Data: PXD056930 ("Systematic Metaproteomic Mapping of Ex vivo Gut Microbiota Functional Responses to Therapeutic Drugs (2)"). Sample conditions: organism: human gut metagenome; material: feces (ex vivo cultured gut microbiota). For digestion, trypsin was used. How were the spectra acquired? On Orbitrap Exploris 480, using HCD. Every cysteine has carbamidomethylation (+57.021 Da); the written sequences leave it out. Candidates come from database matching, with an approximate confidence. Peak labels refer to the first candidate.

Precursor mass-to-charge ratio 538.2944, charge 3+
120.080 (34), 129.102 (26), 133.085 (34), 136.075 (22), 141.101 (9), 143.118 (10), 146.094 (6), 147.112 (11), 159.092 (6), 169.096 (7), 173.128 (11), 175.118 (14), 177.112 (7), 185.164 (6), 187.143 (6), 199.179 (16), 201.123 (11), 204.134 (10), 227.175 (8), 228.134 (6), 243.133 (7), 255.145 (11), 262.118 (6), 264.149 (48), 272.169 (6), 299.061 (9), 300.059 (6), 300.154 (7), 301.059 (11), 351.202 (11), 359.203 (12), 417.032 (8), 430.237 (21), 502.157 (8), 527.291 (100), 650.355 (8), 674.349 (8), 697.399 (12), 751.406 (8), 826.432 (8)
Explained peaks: 175.12 is y1 +R | 272.17 is y2 +P | 359.20 is y3 +S | 430.24 is y4 +A | 527.29 is y5 +P | 264.15 is y5++ | 697.40 is y7 +GI | 826.43 is y8 +E | 227.18 is b2 +LL | 674.35 is b6 | 255.15 is y2-NH3 | 199.18 is a2 | 141.10 is PA-CO internal | 169.10 is PA internal | 228.13 is NL internal | 243.13 is LE internal | 262.12 is FN internal | 300.15 is LGE internal | 120.08 is immonium F
ID: LLGEFNLEGIPASPR (prob. 0.99)
Precursor mass error: -0.4 ppm
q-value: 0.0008
Stretches of unproven order: G3-N6, G9-I10